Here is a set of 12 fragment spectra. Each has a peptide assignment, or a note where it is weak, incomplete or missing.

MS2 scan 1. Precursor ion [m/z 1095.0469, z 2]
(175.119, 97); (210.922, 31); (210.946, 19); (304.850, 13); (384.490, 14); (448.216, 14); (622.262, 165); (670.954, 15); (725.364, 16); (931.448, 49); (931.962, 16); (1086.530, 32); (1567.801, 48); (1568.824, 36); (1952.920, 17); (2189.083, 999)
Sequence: LVDVAQDVIIRETDC[+71.0371]GTDR
Reliability: 60%
Competing matches: something unlisted (confidence 40%)
Explained peaks: 2189.083 precursor; 622.262 y5; 175.119 y1; 1086.530 precursor-17^2; 448.216 y4

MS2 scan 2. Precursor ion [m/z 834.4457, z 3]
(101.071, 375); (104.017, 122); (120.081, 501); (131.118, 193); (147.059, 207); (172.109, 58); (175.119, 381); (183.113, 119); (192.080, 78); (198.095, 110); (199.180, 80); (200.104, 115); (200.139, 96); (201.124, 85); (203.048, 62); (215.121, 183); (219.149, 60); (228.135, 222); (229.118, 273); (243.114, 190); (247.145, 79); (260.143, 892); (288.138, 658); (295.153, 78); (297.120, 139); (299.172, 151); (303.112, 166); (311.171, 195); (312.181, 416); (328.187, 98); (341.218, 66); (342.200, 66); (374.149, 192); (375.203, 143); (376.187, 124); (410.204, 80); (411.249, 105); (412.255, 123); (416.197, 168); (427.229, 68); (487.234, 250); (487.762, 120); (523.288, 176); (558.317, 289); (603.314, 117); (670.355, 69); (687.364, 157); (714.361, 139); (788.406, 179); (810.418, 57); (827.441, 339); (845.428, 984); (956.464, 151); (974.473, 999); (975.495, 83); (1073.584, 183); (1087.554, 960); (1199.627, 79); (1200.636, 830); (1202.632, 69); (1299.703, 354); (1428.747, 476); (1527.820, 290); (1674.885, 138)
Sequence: LC[+71.0371]QAINLFVEVLLEGTEFVHR
Reliability: 90%
Explained peaks: 974.473 y8; 845.428 y7; 1087.554 y9; 260.143 a2; 1200.636 y10; 288.138 b2; 120.081 Imm-F; 1428.747 y12; 312.181 y2; 175.119 y1; 101.071 Imm-Q; 1299.703 y11; 827.441 b7; 1527.820 y13; 558.317 y4; 229.118 int(VE); 487.234 b4; 228.135 int(IN); 374.149 int(C[+71.0371]QA); 1073.584 b9; 788.406 y6; 416.197 b3; 303.112 int(C[+71.0371]Q); 687.364 y5; 299.172 int(AIN); 956.464 y8-18; 375.203 int(NLF); 714.361 b6; 1674.885 y14; 376.187 int(FVE); 412.255 int(AINL); 200.104 int(QA); 411.249 y3; 328.187 int(VEV); 200.139 int(IN-28); 201.124 int(VE-28); 247.145 int(FV); 295.153 y2-17; 1202.632 b10; 427.229 int(QAIN); 341.218 int(INL); 219.149 int(FV-28); 172.109 int(QA-28); 810.418 b7-17

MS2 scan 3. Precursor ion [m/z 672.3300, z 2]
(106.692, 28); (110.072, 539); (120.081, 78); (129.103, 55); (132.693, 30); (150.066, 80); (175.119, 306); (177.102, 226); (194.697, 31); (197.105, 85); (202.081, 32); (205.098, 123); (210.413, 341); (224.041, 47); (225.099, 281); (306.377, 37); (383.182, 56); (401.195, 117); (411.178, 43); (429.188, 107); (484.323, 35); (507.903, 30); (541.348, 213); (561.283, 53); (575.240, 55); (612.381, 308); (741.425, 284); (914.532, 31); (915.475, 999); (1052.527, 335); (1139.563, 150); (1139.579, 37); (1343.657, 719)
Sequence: GFSHC[+71.0371]EAGPLVR
Reliability: 90%
Explained peaks: 915.475 y8; 1343.657 precursor; 110.072 Imm-H; 1052.527 y9; 612.381 y6; 175.119 y1; 741.425 y7; 225.099 int(SH); 177.102 a2; 541.348 y5; 1139.563 y10; 205.098 b2; 401.195 a4; 429.188 b4; 197.105 int(SH-28); 120.081 Imm-F; 561.283 y10-18^2; 411.178 b4-18; 484.323 y4

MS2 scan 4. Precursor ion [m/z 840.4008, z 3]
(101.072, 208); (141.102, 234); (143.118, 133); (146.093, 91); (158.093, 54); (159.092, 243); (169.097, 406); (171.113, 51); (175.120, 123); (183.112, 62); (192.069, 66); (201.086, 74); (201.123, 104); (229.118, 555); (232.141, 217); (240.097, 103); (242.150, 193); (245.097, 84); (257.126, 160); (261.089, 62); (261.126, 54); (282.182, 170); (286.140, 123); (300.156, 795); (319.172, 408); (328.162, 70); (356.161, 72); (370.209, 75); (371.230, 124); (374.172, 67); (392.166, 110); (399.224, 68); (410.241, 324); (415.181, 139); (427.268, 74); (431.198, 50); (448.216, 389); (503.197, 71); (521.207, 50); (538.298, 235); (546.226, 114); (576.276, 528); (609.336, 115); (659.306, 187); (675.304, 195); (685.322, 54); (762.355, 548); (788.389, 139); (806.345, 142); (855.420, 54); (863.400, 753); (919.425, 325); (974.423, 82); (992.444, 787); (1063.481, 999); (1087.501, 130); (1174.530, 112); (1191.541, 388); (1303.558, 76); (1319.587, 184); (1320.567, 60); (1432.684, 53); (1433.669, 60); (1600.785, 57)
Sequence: IDAVEM(+15.99)LMPALQQAETWQESGR
Reliability: 98%
Modified residues: oxidation on M6
Explained intensity: 84%
Order not fixed by the main ion series: I1-D2, E5-M6, P9-A10, L11-Q12
Explained peaks: 1063.481 y9; 300.156 b3; 992.444 y8; 863.400 y7; 229.118 b2; 762.355 y6; 576.276 y5; 319.172 y3; 169.097 int(PA); 448.216 y4; 1191.541 y10; 919.425 b8; 410.241 int(PALQ); 159.092 Imm-W; 538.298 int(PALQQ); 141.102 int(PA-28); 232.141 y2; 101.072 Imm-Q; 675.304 b6; 242.150 int(LQ); 282.182 int(PAL); 257.126 int(QQ); 415.181 int(DAVE); 788.389 b7; 143.118 int(AV-28); 371.230 a4; 286.140 int(DAV); 175.120 y1; 609.336 int(PALQQA); 392.166 int(M(+15.99)LM); 201.123 a2; 370.209 int(LQQ); 201.086 int(AE); 328.162 int(QQA); 399.224 b4; 1600.785 y14; 261.126 int(M(+15.99)L); 158.093 y1-17; 1432.684 y12; 171.113 int(AV); 521.207 int(EM(+15.99)LM)

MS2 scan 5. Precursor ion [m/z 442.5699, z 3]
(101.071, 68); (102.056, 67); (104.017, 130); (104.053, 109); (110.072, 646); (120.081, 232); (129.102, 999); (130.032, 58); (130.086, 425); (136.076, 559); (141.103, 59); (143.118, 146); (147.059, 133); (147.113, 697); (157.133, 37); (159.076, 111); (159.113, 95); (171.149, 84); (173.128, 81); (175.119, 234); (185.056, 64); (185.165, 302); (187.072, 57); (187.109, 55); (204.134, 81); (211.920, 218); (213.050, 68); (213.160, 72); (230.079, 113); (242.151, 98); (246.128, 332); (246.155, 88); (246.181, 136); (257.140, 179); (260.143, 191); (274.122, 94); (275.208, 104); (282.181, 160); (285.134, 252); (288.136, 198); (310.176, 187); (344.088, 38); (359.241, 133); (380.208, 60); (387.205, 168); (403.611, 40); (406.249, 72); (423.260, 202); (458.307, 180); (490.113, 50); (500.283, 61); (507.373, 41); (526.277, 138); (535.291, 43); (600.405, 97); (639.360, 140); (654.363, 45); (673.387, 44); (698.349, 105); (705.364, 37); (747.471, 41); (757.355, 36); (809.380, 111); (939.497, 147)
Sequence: IC[+71.0371]VIQYEMKK
Reliability: 90%
Explained peaks: 129.102 y1-18; 147.113 y1; 136.076 Imm-Y; 130.086 y1-17; 288.136 b2; 260.143 a2; 387.205 b3; 939.497 y7; 809.380 y6-17; 104.053 Imm-M; 698.349 y5; 275.208 y2; 406.249 y3; 101.071 Imm-Q; 102.056 Imm-E; 500.283 b4; 535.291 y4

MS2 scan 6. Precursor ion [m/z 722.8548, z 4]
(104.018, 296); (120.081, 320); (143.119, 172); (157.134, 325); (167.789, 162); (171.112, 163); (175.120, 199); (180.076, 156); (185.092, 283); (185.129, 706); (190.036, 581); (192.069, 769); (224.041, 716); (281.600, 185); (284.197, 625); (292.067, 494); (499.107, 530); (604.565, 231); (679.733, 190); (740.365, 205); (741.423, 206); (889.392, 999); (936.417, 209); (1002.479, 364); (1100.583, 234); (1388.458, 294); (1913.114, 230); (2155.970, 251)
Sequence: IAVLEVSGTIQDNGDSSSLLGADGYNHR
Reliability: 60%
Competing matches: something unlisted (confidence 40%)
Explained peaks: 889.392 y8; 185.129 b2; 284.197 b3; 1002.479 y9; 157.134 a2; 175.120 y1

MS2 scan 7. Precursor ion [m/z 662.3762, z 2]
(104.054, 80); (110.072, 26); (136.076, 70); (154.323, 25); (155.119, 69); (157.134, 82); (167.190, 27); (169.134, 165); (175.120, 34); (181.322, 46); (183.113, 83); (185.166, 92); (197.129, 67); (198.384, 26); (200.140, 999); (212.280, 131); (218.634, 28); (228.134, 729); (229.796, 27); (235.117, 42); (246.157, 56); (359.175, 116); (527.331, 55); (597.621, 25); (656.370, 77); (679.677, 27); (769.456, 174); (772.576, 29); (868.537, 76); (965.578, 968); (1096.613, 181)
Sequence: ALC[+71.0371]KQKLASYK
Reliability: 60%
Competing matches: something unlisted (confidence 40%)
Explained peaks: 965.578 y8; 359.175 b3; 157.134 a2; 136.076 Imm-Y

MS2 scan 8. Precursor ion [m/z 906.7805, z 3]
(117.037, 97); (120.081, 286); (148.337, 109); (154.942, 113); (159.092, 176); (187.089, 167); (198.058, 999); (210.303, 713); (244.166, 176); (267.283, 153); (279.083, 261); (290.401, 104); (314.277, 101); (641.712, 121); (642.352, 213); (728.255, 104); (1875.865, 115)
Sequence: MM(+15.99)PEDGIHTLTQFEAVFLGAVGNPK
Reliability: 30%
Competing matches: M(+15.99)MPEDGIHTLTQFEAVFLGAVGNPK (confidence 25%); something unlisted (confidence 45%)
Explained peaks for the leading candidate: 120.081 Imm-F; 279.083 b2; 642.352 y7; 244.166 y2

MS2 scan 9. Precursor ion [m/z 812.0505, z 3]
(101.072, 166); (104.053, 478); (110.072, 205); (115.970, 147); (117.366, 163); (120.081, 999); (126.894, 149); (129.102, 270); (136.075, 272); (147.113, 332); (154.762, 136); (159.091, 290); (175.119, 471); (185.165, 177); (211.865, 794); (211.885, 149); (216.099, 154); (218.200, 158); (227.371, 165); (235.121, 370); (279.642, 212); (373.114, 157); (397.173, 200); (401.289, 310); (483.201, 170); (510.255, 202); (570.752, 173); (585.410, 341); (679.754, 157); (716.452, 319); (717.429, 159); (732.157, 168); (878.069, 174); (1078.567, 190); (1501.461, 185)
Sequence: TM(+15.99)PHPGFPTDMQSQM(+15.99)MALLLR
Reliability: 70%
Competing matches: TMPHPGFPTDM(+15.99)QSQM(+15.99)MALLLR (confidence 15%); something unlisted (confidence 15%)
Explained peaks for the leading candidate: 120.081 Imm-F; 104.053 Imm-M; 175.119 y1; 585.410 y5; 716.452 y6; 401.289 y3; 110.072 Imm-H; 1078.567 y9; 483.201 b4; 101.072 Imm-Q

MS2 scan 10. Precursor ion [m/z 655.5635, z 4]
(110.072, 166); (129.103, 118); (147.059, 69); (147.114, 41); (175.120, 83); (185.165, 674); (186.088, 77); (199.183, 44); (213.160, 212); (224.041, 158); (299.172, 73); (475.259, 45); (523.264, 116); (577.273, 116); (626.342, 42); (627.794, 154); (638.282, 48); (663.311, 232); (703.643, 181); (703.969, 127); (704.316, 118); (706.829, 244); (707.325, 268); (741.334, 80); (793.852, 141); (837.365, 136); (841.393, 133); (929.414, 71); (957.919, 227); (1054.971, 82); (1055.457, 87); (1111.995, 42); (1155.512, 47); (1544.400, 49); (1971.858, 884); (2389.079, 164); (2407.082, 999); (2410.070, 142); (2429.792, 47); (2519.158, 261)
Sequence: VLGQLHGGPSSC[+71.0371]SATGTNRSDQYGR
Reliability: 90%
Explained peaks: 2407.082 y23; 1971.858 y19; 185.165 a2; 707.325 y13^2 isotope; 706.829 y13^2; 663.311 y12^2; 957.919 y18^2; 213.160 b2; 703.643 y20^3; 110.072 Imm-H; 2389.079 y23-18; 627.794 y11^2; 793.852 y14^2; 837.365 y15^2; 523.264 y4; 577.273 y10^2; 175.120 y1; 1054.971 y20^2; 741.334 y21^3; 186.088 int(GQ); 299.172 int(LGQ); 929.414 y17^2; 638.282 y5

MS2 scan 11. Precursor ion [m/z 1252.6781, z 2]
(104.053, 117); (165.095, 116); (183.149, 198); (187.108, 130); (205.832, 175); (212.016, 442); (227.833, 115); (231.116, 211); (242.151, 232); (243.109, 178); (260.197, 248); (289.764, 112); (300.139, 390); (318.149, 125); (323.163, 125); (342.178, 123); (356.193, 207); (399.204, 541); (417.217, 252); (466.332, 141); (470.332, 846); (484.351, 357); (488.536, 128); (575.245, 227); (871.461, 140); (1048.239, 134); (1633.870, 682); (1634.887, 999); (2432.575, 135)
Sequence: MVSVIQNVPTNFDTDLFIPIIK
Reliability: 90%
Modified residues: none
Explained intensity: 72%
Order not fixed by the main ion series: M1-V2, I5-V8, P9-I18, P19-I20, I21-K22
Explained peaks: 1634.887 y14 isotope; 470.332 y4; 1633.870 y14; 399.204 b4-18; 300.139 b3-18; 417.217 b4; 260.197 y2; 242.151 int(IQ); 575.245 int(PTNFD); 231.116 b2; 356.193 int(IQN); 243.109 int(QN); 871.461 b8; 187.108 int(VS); 318.149 b3; 342.178 int(QNV); 104.053 Imm-M

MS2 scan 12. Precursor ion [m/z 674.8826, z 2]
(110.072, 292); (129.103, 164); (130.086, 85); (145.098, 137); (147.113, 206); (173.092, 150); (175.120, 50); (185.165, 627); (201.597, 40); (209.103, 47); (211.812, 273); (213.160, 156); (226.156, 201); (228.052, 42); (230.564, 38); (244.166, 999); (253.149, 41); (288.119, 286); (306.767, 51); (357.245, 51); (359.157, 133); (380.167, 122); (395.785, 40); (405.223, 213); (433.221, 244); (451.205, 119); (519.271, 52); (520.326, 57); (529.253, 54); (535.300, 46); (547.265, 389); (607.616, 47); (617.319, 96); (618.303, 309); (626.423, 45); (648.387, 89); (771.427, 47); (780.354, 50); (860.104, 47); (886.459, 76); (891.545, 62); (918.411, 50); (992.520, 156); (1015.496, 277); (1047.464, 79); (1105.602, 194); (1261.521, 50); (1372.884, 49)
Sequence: TADAVGAHGIVIPK
Reliability: 99%
Modified residues: none
Explained intensity: 44%
Order not fixed by the main ion series: T1-A2, G6-H8, G9-V11
Explained peaks: 244.166 y2; 110.072 Imm-H; 288.119 b3; 147.113 y1; 226.156 y2-18; 1105.602 b12; 129.103 y1-18; 992.520 b11; 173.092 b2; 145.098 a2; 359.157 b4; 130.086 y1-17; 891.545 y9; 357.245 y3; 626.423 y6

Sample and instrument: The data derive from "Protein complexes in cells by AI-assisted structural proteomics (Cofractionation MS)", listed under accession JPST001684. Sample organism: Bacillus subtilis subsp. subtilis str. 168. enzyme=trypsin. Analysis was carried out on Q Exactive.